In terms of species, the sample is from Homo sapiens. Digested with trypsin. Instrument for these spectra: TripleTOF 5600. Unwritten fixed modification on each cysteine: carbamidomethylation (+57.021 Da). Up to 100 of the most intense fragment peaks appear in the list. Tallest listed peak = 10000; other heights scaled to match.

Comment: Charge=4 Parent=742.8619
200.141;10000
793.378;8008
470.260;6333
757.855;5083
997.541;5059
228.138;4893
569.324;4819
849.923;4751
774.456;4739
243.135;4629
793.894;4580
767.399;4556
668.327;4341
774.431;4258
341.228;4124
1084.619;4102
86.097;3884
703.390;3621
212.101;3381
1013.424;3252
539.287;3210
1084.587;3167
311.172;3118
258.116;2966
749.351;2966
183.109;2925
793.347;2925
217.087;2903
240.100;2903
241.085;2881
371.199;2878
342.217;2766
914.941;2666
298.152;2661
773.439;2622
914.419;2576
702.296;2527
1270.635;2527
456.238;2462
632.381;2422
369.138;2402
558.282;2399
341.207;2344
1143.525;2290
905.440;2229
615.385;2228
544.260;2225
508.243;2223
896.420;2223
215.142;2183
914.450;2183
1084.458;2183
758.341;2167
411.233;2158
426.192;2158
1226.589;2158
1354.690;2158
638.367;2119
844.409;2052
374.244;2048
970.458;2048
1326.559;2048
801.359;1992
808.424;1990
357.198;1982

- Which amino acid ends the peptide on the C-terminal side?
  Lysine (K)

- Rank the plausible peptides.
  1. NLLEVSEVEQELACQNDHSSALQNIK, secure, 99%

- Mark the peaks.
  {"imm(L/I)": 86.097, "a2": 200.141, "b2": 228.138, "y4-NH3²⁺": 243.135, "y3": 374.244, "b4": 470.260, "b5": 569.324, "y5": 615.385, "y13-NH3²⁺": 749.351, "y13²⁺": 757.855, "b7-H2O": 767.399, "y7": 773.439, "y14²⁺": 793.378, "y15²⁺": 849.923, "y16-H2O²⁺": 905.440, "y16²⁺": 914.450, "y9": 997.541, "y11": 1226.589, "b11": 1270.635, "y12": 1354.690}

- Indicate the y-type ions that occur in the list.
  y3, y5, y7, y9, y11, y12, y13, y14, y15 and y16.

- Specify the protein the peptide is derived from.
  Vacuolar protein sorting-associated protein 45 (VPS45, Q9NRW7), residues 346 to 371.